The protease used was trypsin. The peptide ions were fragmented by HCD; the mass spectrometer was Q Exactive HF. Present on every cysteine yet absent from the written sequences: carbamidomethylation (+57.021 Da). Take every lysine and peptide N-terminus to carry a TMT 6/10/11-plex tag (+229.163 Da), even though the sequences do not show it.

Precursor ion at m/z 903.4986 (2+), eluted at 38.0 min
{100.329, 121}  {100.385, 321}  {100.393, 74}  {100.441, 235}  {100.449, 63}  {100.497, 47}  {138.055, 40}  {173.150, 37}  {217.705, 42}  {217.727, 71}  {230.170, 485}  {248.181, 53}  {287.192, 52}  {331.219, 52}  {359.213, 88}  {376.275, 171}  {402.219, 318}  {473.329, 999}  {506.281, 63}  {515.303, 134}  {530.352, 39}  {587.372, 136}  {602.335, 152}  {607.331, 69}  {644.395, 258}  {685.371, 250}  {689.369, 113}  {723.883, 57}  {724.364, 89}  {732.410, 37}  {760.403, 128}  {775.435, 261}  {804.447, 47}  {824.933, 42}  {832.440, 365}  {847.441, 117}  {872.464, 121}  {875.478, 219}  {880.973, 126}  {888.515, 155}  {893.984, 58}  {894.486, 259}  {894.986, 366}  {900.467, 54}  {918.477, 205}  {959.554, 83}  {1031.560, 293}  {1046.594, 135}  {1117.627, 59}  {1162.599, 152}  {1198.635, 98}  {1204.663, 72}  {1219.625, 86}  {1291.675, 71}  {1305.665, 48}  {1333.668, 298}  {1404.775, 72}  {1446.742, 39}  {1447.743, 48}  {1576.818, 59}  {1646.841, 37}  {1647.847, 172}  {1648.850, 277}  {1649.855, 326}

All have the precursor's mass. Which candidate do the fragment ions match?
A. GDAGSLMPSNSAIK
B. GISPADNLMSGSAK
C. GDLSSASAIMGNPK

C fits best. Count the b and y ions that match: 5 for A, 3 for B and 24 for C.

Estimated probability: 99%
Assignments: intact tag = 230.170; b(1) = 287.192; y(1) = 376.275; b(2) = 402.219; y(2) = 473.329; b(3) = 515.303; y(3) = 587.372; b(4) = 602.335; y(4) = 644.395; b(5) = 689.369; a(6) = 732.410; b(6) = 760.403; y(5) = 775.435; b(7) = 847.441; y(6) = 888.515; prec-18^2+ = 894.486; prec-17^2+ = 894.986; b(8)-18 = 900.467; b(8) = 918.477; y(7) = 959.554; b(9) = 1031.560; y(8) = 1046.594; y(9) = 1117.627; b(10) = 1162.599; y(10) = 1204.663; b(11) = 1219.625; y(11) = 1291.675; a(12) = 1305.665; b(12) = 1333.668; y(12) = 1404.775